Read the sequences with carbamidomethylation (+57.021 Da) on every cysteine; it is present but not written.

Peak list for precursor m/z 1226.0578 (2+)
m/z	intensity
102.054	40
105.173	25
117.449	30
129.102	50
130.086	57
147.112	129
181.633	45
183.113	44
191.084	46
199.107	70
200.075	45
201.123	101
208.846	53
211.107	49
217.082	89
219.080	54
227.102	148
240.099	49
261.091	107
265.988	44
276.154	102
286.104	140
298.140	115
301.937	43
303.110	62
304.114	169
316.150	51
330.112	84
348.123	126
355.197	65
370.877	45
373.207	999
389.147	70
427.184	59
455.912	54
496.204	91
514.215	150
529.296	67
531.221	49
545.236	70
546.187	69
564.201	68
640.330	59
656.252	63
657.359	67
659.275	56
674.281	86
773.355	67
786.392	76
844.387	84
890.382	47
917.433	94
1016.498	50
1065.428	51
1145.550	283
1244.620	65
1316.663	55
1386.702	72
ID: EVSESMELCAAVEVMEQGVPEK
Reliability: near certain
Other possibilities: -
Modified residues: only the fixed ones
Chemical formula: C101H167N25O39S3
Error: -0.2 ppm
Intensity explained: 76%
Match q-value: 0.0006
Measured neutral mass: 2450.101 Da
Order not shown by the fragments: E1-S3, E4-C9, G18-V19
Peaks accounted for:
m/z 147.112: y1
m/z 276.154: y2
m/z 373.207: y3
m/z 529.296: y5
m/z 657.359: y6
m/z 786.392: y7
m/z 917.433: y8
m/z 1016.498: y9
m/z 1145.550: y10
m/z 1244.620: y11
m/z 1386.702: y13
m/z 316.150: b3
m/z 1065.428: b9
m/z 129.102: y1-18
m/z 130.086: y1-17
m/z 355.197: y3-18
m/z 640.330: y6-17
m/z 211.107: b2-18
m/z 298.140: b3-18
m/z 427.184: b4-18
m/z 514.215: b5-18
m/z 102.054: a1
m/z 201.123: a2
m/z 191.084: internal SM-28
m/z 199.107: internal PE-28
m/z 217.082: internal SE
m/z 219.080: internal SM
m/z 227.102: internal PE
m/z 261.091: internal ME
m/z 286.104: internal SES-18
m/z 303.110: internal CAA
m/z 304.114: internal SES
m/z 330.112: internal ESM-18
m/z 348.123: internal ESM
m/z 389.147: internal MEQ

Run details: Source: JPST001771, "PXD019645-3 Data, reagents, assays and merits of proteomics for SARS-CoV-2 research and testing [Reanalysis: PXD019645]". Recorded for this sample: material: cells. Peptides were produced with trypsin as the protease. Spectrometer: Orbitrap Fusion Lumos.